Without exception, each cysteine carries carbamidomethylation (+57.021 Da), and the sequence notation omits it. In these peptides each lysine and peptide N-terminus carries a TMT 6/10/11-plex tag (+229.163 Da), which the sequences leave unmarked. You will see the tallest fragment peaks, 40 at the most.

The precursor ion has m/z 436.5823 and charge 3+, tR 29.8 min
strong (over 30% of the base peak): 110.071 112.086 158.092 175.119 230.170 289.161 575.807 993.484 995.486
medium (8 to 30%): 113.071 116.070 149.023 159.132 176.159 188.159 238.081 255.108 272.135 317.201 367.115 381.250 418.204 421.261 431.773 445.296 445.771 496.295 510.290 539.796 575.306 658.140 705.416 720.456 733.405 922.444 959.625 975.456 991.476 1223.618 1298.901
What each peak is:
m/z 175.119: y1
m/z 289.161: y2
m/z 418.204: y3
m/z 317.201: b1
m/z 381.250: b3^2+
m/z 445.771: b4^2+
m/z 510.290: b5^2+
m/z 158.092: y1-NH3
m/z 272.135: y2-NH3
m/z 112.086: immonium R-NH3
m/z 230.170: whole tag
Assignment: SSKEENR [confident]
PTMs: only the fixed ones
Elemental formula: C48[13C]8H96N14[15N]2O19
Mass error: +0.3 ppm
Matched intensity: 43%
Bonds covered: 5 of 6
Observed mass: 1306.725 Da

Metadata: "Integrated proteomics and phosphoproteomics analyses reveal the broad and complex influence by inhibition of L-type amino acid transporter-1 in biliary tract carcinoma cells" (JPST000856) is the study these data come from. The sample comes from Homo sapiens. The sample: strain: KKU-100; material: biliary tract cancer cells; extract: whole proteome. Protein digestion was performed with trypsin. The measurements were made on Q Exactive.